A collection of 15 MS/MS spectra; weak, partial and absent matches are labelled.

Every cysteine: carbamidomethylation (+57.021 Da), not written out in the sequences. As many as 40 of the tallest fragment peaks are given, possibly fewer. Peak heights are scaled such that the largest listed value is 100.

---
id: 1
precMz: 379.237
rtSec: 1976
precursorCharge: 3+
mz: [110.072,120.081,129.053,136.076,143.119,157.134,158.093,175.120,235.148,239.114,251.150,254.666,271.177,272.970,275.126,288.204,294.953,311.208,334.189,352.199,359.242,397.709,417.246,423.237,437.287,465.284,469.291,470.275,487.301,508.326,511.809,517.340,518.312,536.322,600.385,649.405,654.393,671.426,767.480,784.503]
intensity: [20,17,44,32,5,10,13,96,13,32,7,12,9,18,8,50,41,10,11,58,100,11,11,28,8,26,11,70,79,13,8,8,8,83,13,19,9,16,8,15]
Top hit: ITHIAIQALR (prob. 99%)
Annotated peaks: 110.072 [H immonium], 158.093 [y1-NH3], 175.120 [y1], 239.114 [int(TH)], 251.150 [int(HI)], 271.177 [y2-NH3], 288.204 [y2], 334.189 [b3-H2O], 352.199 [b3], 359.242 [y3], 423.237 [int(THIA)], 437.287 [a4], 465.284 [b4], 469.291 [y4-H2O], 470.275 [y4-NH3], 487.301 [y4], 508.326 [a5], 511.809 [y9²⁺], 518.312 [b5-H2O], 536.322 [b5], 600.385 [y5], 649.405 [b6], 654.393 [y6-NH3], 671.426 [y6], 767.480 [y7-NH3], 784.503 [y7]

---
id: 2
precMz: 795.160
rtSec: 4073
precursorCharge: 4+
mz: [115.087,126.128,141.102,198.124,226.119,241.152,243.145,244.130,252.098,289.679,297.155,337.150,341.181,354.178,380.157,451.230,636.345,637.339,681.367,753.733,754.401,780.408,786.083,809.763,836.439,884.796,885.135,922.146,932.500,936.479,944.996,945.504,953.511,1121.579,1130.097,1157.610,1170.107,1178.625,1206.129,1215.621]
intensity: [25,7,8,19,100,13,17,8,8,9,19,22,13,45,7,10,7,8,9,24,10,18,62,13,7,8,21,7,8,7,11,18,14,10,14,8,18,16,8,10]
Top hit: GNPQQPQAPPAGQPQGPPRPPQGGRPSRPPQ picked at isotope +1 (prob. 60%); alternatively GN(deam)PQQPQAPPAGQPQGPPRPPQGGRPSRPPQ (prob. 15%); alternatively GNPQ(deam)QPQAPPAGQPQGPPRPPQGGRPSRPPQ (prob. 5%)
Annotated peaks (best match): 226.119 [y2-H2O], 244.130 [y2], 252.098 [b3-NH3], 297.155 [int(PQA)], 341.181 [y3], 354.178 [int(PQQ)], 380.157 [b4-NH3], 451.230 [int(PQQP)], 637.339 [y12²⁺], 681.367 [y6], 753.733 [y22³⁺], 786.083 [y23³⁺], 809.763 [y24³⁺], 884.796 [y26³⁺], 885.135 [y26³⁺+i], 944.996 [y18-NH3²⁺], 945.504 [y18-NH3²⁺+i], 953.511 [y18²⁺], 1121.579 [y22-NH3²⁺], 1130.097 [y22²⁺], 1170.107 [y23-NH3²⁺], 1178.625 [y23²⁺]

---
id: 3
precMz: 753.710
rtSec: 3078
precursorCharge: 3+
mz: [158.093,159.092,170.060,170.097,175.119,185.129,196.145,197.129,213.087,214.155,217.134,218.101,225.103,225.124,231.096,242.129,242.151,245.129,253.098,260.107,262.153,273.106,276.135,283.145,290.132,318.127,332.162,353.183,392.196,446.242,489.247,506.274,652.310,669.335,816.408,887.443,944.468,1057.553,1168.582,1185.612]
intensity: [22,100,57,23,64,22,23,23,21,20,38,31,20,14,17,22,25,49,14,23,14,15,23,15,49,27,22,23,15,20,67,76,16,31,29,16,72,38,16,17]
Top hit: (ac)-ELCRRWMQLGAFYPFSR (prob. 90%)
Annotated peaks: 158.093 [y1-NH3], 159.092 [W immonium], 175.119 [y1], 214.155 [int(QL-CO)], 242.151 [int(QL)], 245.129 [y2-NH3], 260.107 [int(MQ)], 262.153 [y2], 276.135 [int(GAF)], 290.132 [int(WM-CO)], 318.127 [int(WM)], 332.162 [int(PFS)], 392.196 [y3-NH3], 489.247 [y4-NH3], 506.274 [y4], 652.310 [y5-NH3], 669.335 [y5], 816.408 [y6], 887.443 [y7], 944.468 [y8], 1057.553 [y9], 1168.582 [y10-NH3], 1185.612 [y10]

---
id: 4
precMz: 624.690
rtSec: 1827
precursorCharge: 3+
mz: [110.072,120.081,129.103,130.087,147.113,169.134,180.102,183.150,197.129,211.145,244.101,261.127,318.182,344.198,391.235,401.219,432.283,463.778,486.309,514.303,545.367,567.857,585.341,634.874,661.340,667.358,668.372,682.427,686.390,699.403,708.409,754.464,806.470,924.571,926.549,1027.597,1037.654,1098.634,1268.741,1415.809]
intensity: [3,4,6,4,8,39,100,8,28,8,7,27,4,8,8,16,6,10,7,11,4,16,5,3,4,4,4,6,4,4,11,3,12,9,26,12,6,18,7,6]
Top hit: IM(ox)PVFGIATPFHIATIK (prob. 99%)
Annotated peaks: 110.072 [H immonium], 120.081 [F immonium], 129.103 [y1-H2O], 130.087 [y1-NH3], 147.113 [y1], 197.129 [b2-CH4SO], 261.127 [b2], 318.182 [int(FGI)], 344.198 [int(PVF)], 401.219 [int(PVFG)], 432.283 [y4], 463.778 [y8²⁺], 514.303 [y9²⁺], 545.367 [y5], 585.341 [int(PVFGIA)], 634.874 [y12²⁺], 661.340 [b6], 667.358 [int(PFHIAT)], 682.427 [y6], 699.403 [y13-H2O²⁺], 708.409 [y13²⁺], 806.470 [y15²⁺], 926.549 [y8], 1027.597 [y9], 1098.634 [y10], 1268.741 [y12], 1415.809 [y13]

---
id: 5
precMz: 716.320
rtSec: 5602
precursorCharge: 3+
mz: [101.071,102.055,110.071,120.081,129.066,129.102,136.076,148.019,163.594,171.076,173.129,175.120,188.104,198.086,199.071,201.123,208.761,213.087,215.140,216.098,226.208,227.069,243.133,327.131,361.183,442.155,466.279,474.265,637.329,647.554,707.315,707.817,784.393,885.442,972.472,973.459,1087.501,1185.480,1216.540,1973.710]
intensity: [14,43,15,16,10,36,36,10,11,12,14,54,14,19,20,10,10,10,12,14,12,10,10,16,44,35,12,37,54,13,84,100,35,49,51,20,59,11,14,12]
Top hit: NQ(deam)CRRQSEDSTFYLGER (prob. 30%); alternatively N(deam)QCRRQSEDSTFYLGER (prob. 30%); alternatively NQCRRQ(deam)SEDSTFYLGER (prob. 20%); alternatively NQCRRQSEDSTFYLGER picked at isotope +1 (prob. 10%)
Annotated peaks (best match): 101.071 [Q immonium], 102.055 [E immonium], 120.081 [F immonium], 136.076 [Y immonium], 175.120 [y1], 216.098 [a2], 227.069 [b2-NH3], 361.183 [y3], 474.265 [y4], 637.329 [y5], 707.315 [y12-H2O²⁺], 707.817 [y12-NH3²⁺], 784.393 [y6], 885.442 [y7], 972.472 [y8], 1087.501 [y9], 1216.540 [y10]

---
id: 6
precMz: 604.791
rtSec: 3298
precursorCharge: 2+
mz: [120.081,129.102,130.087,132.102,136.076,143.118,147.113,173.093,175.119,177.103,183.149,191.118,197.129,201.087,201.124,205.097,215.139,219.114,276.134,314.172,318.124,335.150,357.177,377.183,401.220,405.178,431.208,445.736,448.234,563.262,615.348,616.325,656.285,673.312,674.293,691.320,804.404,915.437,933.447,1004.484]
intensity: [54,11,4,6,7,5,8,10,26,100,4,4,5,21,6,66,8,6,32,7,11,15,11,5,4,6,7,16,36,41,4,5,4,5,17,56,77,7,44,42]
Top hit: GFAELQDLCR (prob. 99%)
Annotated peaks: 120.081 [F immonium], 173.093 [int(AE-CO)], 175.119 [y1], 177.103 [a2], 191.118 [int(FA-CO)], 201.087 [int(AE)], 205.097 [b2], 219.114 [int(FA)], 276.134 [b3], 314.172 [int(AEL)], 318.124 [y2-NH3], 335.150 [y2], 357.177 [int(LQD)], 377.183 [a4], 405.178 [b4], 431.208 [y3-NH3], 448.234 [y3], 563.262 [y4], 673.312 [y5-H2O], 674.293 [y5-NH3], 691.320 [y5], 804.404 [y6], 915.437 [y7-H2O], 933.447 [y7], 1004.484 [y8]

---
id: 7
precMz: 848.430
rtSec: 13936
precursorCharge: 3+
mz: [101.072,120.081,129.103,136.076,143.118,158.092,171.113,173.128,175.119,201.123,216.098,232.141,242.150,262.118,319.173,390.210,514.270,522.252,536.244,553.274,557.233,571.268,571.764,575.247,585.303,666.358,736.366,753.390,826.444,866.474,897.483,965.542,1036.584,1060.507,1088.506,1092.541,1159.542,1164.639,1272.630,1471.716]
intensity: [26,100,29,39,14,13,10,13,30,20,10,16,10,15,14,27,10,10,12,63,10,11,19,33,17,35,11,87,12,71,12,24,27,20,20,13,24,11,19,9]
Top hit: (carb)-ETFNVPAMYVAIQAVLSLYASGR (prob. 90%)
Annotated peaks: 101.072 [Q immonium], 120.081 [F immonium], 136.076 [Y immonium], 143.118 [int(VA-CO)], 158.092 [y1-NH3], 171.113 [int(VA)], 173.128 [int(LS-CO)], 175.119 [y1], 201.123 [int(LS)], 216.098 [int(ASG)], 232.141 [y2], 242.150 [int(IQ)], 262.118 [int(FN)], 319.173 [y3], 390.210 [y4], 536.244 [y5-NH3], 553.274 [y5], 666.358 [y6], 736.366 [y7-NH3], 753.390 [y7], 866.474 [y8], 965.542 [y9], 1036.584 [y10], 1164.639 [y11]

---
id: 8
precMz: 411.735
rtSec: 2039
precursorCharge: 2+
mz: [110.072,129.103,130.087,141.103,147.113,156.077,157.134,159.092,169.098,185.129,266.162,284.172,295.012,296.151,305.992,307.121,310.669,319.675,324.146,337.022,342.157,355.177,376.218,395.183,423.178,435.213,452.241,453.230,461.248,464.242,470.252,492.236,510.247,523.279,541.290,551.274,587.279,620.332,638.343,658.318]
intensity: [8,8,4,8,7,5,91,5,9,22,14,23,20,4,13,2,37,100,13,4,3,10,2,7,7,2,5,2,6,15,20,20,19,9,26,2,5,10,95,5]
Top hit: ALPAWHK (prob. 99%)
Annotated peaks: 110.072 [H immonium], 129.103 [y1-H2O], 130.087 [y1-NH3], 141.103 [int(PA-CO)], 147.113 [y1], 157.134 [a2], 159.092 [W immonium], 169.098 [int(PA)], 185.129 [b2], 266.162 [y2-H2O], 284.172 [y2], 296.151 [int(WH-CO)], 319.675 [y5²⁺], 324.146 [int(WH)], 355.177 [int(PAW)], 376.218 [y6²⁺], 395.183 [int(AWH)], 452.241 [y3-H2O], 453.230 [y3-NH3], 470.252 [y3], 492.236 [int(PAWH)], 523.279 [y4-H2O], 541.290 [y4], 638.343 [y5]

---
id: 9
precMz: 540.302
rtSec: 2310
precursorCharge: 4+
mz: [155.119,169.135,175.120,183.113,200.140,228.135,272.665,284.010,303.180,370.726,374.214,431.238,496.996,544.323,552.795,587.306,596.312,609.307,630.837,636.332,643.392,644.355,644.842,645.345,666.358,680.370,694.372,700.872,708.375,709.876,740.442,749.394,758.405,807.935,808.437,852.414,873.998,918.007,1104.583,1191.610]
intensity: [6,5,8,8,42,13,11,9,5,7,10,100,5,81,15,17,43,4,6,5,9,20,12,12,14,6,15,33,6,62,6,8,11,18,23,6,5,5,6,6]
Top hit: NLPSSHLRPITDSPVLGAQR (prob. 99%)
Annotated peaks: 175.120 [y1], 200.140 [a2], 228.135 [b2], 272.665 [y5²⁺], 303.180 [y2], 370.726 [y7²⁺], 374.214 [y3], 431.238 [y4], 544.323 [y5], 643.392 [y6], 644.355 [y18³⁺], 666.358 [b12²⁺], 700.872 [b13-H2O²⁺], 709.876 [b13²⁺], 740.442 [y7], 749.394 [b7], 758.405 [b14²⁺], 807.935 [b15²⁺], 808.437 [b15²⁺+i]

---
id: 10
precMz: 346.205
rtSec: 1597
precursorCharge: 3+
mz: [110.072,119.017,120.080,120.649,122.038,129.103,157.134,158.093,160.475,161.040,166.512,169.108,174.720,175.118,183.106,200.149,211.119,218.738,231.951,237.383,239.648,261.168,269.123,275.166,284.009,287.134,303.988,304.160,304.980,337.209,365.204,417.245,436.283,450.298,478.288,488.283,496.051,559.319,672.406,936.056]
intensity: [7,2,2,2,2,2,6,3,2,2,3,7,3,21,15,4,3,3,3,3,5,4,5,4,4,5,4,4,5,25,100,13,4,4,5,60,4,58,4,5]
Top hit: RAHLAAIER (prob. 99%)
Annotated peaks: 110.072 [H immonium], 158.093 [y1-NH3], 175.118 [y1], 183.106 [b3²⁺], 200.149 [a2], 211.119 [b2-NH3], 239.648 [b4²⁺], 275.166 [b5²⁺], 287.134 [y2-NH3], 304.160 [y2], 337.209 [a3], 365.204 [b3], 417.245 [y3], 478.288 [b4], 488.283 [y4], 559.319 [y5], 672.406 [y6]

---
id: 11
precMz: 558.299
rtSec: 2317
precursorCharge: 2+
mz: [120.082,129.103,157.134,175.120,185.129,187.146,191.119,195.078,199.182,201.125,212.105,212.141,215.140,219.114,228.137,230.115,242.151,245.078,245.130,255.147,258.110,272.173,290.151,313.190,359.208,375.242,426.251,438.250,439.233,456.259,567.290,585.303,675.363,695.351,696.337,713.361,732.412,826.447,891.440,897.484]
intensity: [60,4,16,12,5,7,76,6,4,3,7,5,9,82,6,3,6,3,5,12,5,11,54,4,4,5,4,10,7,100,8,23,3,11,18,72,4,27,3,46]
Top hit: AFAIQEPSPR (prob. 99%)
Annotated peaks: 120.082 [F immonium], 157.134 [int(AI-CO)], 175.120 [y1], 185.129 [int(AI)], 191.119 [a2], 219.114 [b2], 230.115 [int(QE-CO)], 242.151 [int(IQ)], 255.147 [y2-NH3], 258.110 [int(QE)], 272.173 [y2], 290.151 [b3], 313.190 [int(AIQ)], 359.208 [y3], 438.250 [y4-H2O], 439.233 [y4-NH3], 456.259 [y4], 567.290 [y5-H2O], 585.303 [y5], 695.351 [y6-H2O], 696.337 [y6-NH3], 713.361 [y6], 826.447 [y7], 897.484 [y8]

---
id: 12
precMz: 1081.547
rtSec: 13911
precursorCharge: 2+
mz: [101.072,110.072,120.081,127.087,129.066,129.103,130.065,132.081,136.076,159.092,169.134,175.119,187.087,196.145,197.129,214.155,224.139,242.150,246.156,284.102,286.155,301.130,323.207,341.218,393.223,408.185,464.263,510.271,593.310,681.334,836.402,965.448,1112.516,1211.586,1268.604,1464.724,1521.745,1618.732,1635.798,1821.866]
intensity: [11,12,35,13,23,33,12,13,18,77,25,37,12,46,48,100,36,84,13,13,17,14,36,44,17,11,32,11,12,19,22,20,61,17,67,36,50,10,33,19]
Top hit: QIVWNGPVGVFEWEAFARG (prob. 99%)
Annotated peaks: 101.072 [a1], 120.081 [F immonium], 159.092 [W immonium], 169.134 [int(PV-CO)], 197.129 [int(PV)], 214.155 [a2], 224.139 [b2-H2O], 242.150 [b2], 286.155 [int(VW)], 301.130 [int(WN)], 323.207 [b3-H2O], 341.218 [b3], 510.271 [b4-NH3], 681.334 [b6-NH3], 836.402 [y7], 965.448 [y8], 1112.516 [y9], 1211.586 [y10], 1268.604 [y11], 1464.724 [y13], 1521.745 [y14], 1635.798 [y15], 1821.866 [y16]

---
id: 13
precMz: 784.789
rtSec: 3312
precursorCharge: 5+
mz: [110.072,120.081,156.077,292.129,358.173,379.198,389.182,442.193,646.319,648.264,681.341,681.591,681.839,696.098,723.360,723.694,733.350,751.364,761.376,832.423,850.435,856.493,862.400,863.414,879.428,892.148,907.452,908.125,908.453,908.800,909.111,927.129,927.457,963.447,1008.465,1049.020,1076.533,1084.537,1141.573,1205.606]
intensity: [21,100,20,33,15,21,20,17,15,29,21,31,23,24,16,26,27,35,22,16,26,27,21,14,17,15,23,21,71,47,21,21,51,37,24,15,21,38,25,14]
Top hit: SGFPPPSPSTSVGPSEQIATDQHAILNQLTTIHMHSH (prob. 90%)
Annotated peaks: 110.072 [H immonium], 120.081 [F immonium], 156.077 [y1], 292.129 [b3], 379.198 [int(PPPS)], 389.182 [b4], 442.193 [int(PSEQ)], 648.264 [y5], 723.360 [y19³⁺], 723.694 [y19³⁺+i], 862.400 [y7], 908.125 [y24³⁺], 927.129 [y25³⁺], 927.457 [y25³⁺+i], 963.447 [y8], 1049.020 [y18²⁺], 1076.533 [y9], 1084.537 [y19²⁺]

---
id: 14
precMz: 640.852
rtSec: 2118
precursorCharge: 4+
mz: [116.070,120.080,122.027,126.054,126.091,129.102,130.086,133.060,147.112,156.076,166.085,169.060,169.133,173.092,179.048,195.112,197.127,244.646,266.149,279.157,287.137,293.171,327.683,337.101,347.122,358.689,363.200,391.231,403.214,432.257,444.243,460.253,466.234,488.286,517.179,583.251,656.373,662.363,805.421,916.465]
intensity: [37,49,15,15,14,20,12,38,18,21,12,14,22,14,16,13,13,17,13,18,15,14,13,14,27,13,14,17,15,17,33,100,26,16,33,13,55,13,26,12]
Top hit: PVPPPPAPPPPPTFALANTEKPTLN (prob. 90%)
Annotated peaks: 120.080 [F immonium], 133.060 [y1], 169.133 [a2], 197.127 [b2], 266.149 [int(PPA)], 363.200 [int(PPPA)], 391.231 [b4], 444.243 [y4], 460.253 [int(PPPPA)], 488.286 [b5], 656.373 [b7], 916.465 [y8]

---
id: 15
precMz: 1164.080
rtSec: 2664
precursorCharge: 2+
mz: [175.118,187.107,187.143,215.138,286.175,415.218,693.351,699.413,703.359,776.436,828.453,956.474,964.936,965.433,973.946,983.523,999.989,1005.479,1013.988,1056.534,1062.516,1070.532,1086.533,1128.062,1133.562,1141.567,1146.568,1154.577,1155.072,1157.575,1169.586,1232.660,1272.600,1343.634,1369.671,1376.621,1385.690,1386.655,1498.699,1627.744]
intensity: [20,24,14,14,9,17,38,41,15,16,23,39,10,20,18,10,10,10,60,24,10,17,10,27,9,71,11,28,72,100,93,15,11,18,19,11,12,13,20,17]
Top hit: TLAEINANRADAEEEAATRIPA picked at isotope +1 (prob. 90%)
Annotated peaks: 187.107 [y2], 187.143 [a2], 215.138 [b2], 286.175 [b3], 415.218 [b4], 699.413 [y7], 828.453 [y8], 956.474 [y18²⁺], 983.523 [b9], 1005.479 [b19-NH3²⁺], 1013.988 [b19²⁺], 1070.532 [b20²⁺], 1086.533 [y10], 1154.577 [prec-H2O²⁺], 1155.072 [prec-NH3²⁺], 1157.575 [y11], 1169.586 [b11], 1272.600 [y12], 1343.634 [y13], 1369.671 [b13], 1498.699 [b14], 1627.744 [b15]

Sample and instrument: Taxonomy: Homo sapiens. Peptides were fragmented with HCD.